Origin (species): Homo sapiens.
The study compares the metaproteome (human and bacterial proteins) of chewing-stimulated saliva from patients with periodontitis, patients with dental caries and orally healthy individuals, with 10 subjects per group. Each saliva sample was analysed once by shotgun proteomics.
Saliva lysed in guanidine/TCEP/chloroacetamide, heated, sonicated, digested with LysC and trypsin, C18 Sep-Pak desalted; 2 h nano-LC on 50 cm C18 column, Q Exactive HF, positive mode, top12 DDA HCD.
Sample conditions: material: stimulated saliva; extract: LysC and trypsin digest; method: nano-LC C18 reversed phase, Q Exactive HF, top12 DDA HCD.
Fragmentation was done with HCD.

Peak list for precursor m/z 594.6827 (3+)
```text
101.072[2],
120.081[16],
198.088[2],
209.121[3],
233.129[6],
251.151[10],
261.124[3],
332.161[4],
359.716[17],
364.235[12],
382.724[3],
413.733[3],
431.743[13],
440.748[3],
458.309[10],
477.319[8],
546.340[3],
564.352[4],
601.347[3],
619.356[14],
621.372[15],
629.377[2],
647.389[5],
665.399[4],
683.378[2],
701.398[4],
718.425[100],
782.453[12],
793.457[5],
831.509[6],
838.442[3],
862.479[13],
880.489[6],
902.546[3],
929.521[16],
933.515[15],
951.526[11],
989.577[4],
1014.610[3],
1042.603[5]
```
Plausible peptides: {"IHLISTQSAIPYALRV": 0.99}
Modifications: none
Formula: C82H136N22O22
Theoretical neutral mass: 1781.0200 Da
From protein: Fibrinogen gamma chain (FGG, P02679)
Species: Homo sapiens
Measured neutral mass: 1781.026 Da
Annotated peaks:
```text
101.072[2] "imm. Q",
120.081[16] "?",
198.088[2] "?",
209.121[3] "?",
233.129[6] "internal-PY-CO",
251.151[10] "b2",
261.124[3] "internal-PY",
332.161[4] "internal-PYA",
359.716[17] "y6^2+",
364.235[12] "b3",
382.724[3] "?",
413.733[3] "?",
431.743[13] "b8-H2O^2+",
440.748[3] "b8^2+",
458.309[10] "y4",
477.319[8] "b4",
546.340[3] "b5-H2O",
564.352[4] "b5",
601.347[3] "internal-PYALR",
619.356[14] "?",
621.372[15] "y5",
629.377[2] "?",
647.389[5] "b6-H2O",
665.399[4] "b6",
683.378[2] "?",
701.398[4] "y6-NH3",
718.425[100] "y6",
782.453[12] "?",
793.457[5] "b7",
831.509[6] "y7",
838.442[3] "?",
862.479[13] "b8-H2O",
880.489[6] "b8",
902.546[3] "y8",
929.521[16] "?",
933.515[15] "b9-H2O",
951.526[11] "b9",
989.577[4] "y9",
1014.610[3] "?",
1042.603[5] "?"
```